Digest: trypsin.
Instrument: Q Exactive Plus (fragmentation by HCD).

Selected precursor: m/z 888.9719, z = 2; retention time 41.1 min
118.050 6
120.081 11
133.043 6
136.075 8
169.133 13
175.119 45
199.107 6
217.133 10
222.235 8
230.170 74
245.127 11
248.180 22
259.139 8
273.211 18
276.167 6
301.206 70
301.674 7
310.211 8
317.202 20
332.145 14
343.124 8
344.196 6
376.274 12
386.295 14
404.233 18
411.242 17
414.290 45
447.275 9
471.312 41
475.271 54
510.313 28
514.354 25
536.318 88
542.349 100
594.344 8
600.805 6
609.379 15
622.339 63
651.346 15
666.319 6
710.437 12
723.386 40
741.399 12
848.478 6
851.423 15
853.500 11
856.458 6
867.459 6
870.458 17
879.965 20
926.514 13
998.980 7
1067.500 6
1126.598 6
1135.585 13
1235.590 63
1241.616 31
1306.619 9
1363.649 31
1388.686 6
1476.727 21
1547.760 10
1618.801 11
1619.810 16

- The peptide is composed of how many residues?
  Length: 15 residues.

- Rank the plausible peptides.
  [TMT6plex]-ALGAPASEAEDFITR (99%)

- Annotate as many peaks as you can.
  120.081: Imm-F, 175.119: y1, 230.170: whole tag, 259.139: y2-NH3, 273.211: a1, 276.167: y2, 301.206: b1, 386.295: a2, 414.290: b2, 471.312: b3, 514.354: a4, 536.318: y4, 542.349: b4, 651.346: y5, 710.437: b6, 851.423: y7, 879.965: precursor-H2O²⁺, 926.514: b8, 1067.500: y9, 1126.598: b10, 1235.590: y11, 1241.616: b11, 1306.619: y12, 1363.649: y13, 1388.686: b12, 1476.727: y14